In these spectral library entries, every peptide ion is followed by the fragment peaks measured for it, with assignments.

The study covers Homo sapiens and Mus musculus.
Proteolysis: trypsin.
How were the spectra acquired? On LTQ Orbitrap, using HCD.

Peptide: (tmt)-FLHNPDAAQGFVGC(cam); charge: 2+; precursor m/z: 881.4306
(110.071, 10.3%) = imm H, (120.081, 17.0%) = imm F, (177.102, 5.9%) = int(GF-CO), (178.350, 28.6%), (179.048, 31.5%) = y1
(186.087, 5.9%) = int(QG), (205.097, 6.5%) = int(GF), (213.086, 15.7%) = int(PD), (230.170, 34.3%) = intact tag, (236.069, 31.2%) = y2
(252.109, 8.1%) = int(HN), (284.124, 21.4%) = int(PDA), (300.196, 6.6%), (314.194, 34.3%), (327.129, 6.0%) = int(NPD)
(333.155, 7.6%) = int(QGF), (349.243, 11.1%) = a1, (355.161, 9.6%) = int(PDAA), (371.216, 81.4%), (377.238, 47.0%) = b1
(419.742, 12.2%), (462.327, 13.6%) = a2, (468.742, 13.5%), (477.255, 100.0%), (490.322, 70.2%) = b2
(498.776, 8.2%), (504.260, 5.9%) = b7-NH3++, (512.773, 51.7%) = b7++, (548.292, 20.7%) = b8++, (556.805, 6.6%)
(599.386, 22.2%) = a3, (612.321, 6.8%) = b9++, (627.380, 65.0%) = b3, (640.831, 7.3%) = b10++, (696.402, 6.4%)
(713.428, 20.1%) = a4, (741.423, 80.5%) = b4, (953.502, 24.7%) = b6, (1024.540, 11.2%) = b7, (1095.576, 10.6%) = b8
Match probability: 0.99

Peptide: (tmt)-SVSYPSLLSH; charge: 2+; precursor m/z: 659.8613
(110.071, 31.4%) = imm H, (120.081, 7.8%), (136.075, 10.0%) = imm Y, (156.076, 51.7%) = y1, (159.091, 12.5%)
(167.081, 6.0%), (175.119, 20.6%), (178.346, 14.8%), (178.352, 13.0%), (187.086, 16.7%)
(197.128, 6.5%), (202.097, 5.5%), (225.098, 16.3%) = y2-H2O, (230.092, 11.4%), (230.170, 100.0%) = intact tag
(243.108, 24.9%) = y2, (248.180, 7.4%), (315.259, 27.7%), (316.130, 5.8%), (317.202, 11.3%) = b1
(343.254, 26.3%), (359.134, 6.7%), (360.191, 6.5%), (376.275, 25.7%), (416.270, 11.6%) = b2
(447.313, 16.7%), (485.291, 8.4%) = b3-H2O, (503.302, 31.1%) = b3, (560.396, 10.9%), (627.911, 14.5%)
(638.369, 14.9%) = a4, (648.353, 12.8%) = b4-H2O, (666.364, 39.9%) = b4, (761.428, 26.8%), (822.453, 8.1%) = a6
(832.437, 20.3%) = b6-H2O, (850.448, 25.0%) = b6, (912.569, 40.9%), (935.537, 9.6%) = a7, (963.532, 8.5%) = b7
Match probability: 0.99